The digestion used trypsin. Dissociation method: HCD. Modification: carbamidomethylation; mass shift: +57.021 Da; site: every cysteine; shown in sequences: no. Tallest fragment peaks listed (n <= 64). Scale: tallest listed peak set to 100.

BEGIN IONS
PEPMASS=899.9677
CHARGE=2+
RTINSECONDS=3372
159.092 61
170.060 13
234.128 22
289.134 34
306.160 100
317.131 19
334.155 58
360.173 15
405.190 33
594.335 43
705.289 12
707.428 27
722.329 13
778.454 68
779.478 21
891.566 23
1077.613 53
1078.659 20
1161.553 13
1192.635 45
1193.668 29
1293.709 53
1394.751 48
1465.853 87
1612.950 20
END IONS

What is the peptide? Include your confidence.
WFATTDWIAIYQRK
ID confidence: almost certain, 99%
Could also be: -

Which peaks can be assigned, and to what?
159.092: immonium W | 306.160: a2 | 334.155: b2 | 405.190: b3 | 594.335: y4 | 707.428: y5 | 722.329: b6 | 778.454: y6 | 1077.613: y8 | 1192.635: y9 | 1293.709: y10 | 1394.751: y11

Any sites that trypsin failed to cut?
1 altogether: after R13.

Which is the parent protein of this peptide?
cAMP-dependent protein kinase catalytic subunit alpha (PRKACA, P17612), residues 297 to 310; it is shared, with other genes numbering 1.

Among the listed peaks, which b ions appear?
b2, b3 and b6.

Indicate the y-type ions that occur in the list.
y4, y5, y6, y8, y9, y10 and y11.